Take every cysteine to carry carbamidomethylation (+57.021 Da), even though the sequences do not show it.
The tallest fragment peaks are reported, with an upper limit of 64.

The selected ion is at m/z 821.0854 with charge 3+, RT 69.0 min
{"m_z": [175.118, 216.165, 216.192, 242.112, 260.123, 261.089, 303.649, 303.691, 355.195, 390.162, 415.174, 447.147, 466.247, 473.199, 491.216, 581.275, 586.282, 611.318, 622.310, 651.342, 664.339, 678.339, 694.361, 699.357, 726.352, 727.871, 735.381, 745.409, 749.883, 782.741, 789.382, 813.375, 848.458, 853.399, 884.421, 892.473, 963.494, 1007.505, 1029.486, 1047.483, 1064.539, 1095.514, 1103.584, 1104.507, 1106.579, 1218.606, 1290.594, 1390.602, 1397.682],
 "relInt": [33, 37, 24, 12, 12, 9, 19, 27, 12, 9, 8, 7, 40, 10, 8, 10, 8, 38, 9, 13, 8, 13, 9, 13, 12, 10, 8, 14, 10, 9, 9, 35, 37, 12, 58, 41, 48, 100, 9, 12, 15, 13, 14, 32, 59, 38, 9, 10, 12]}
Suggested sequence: DHRVNIIDTPGHVDFTIEVQR
Confidence in the match: strong
Other candidates: none found
Mods: none | Bond coverage: 12 of 20 | Measured neutral mass: 2460.234 Da | Residues the ladder does not order: H2-N5, P10-G11, T16-Q20
Peak labels:
175.118  y(1)+
745.409  y(6)+
892.473  y(7)+
1007.505  y(8)+
1106.579  y(9)+
699.357  y(12)++
749.883  y(13)++
782.741  y(20)+++
622.310  b(5)+
735.381  b(6)+
848.458  b(7)+
963.494  b(8)+
1064.539  b(9)+
1218.606  b(11)+
678.339  b(12)++
727.871  b(13)++

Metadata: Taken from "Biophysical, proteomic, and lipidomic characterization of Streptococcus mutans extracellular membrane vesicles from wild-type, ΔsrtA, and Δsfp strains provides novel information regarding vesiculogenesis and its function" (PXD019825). The analysed material came from Streptococcus mutans serotype C. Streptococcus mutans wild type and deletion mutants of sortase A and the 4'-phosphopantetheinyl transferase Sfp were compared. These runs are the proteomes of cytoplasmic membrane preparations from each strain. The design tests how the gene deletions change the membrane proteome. Recorded for this sample: material: cytoplasmic membrane; medium: Terleckyj defined medium; genotype: wild type. Protein cleavage by trypsin. The experiment used Q Exactive HF as its mass spectrometer.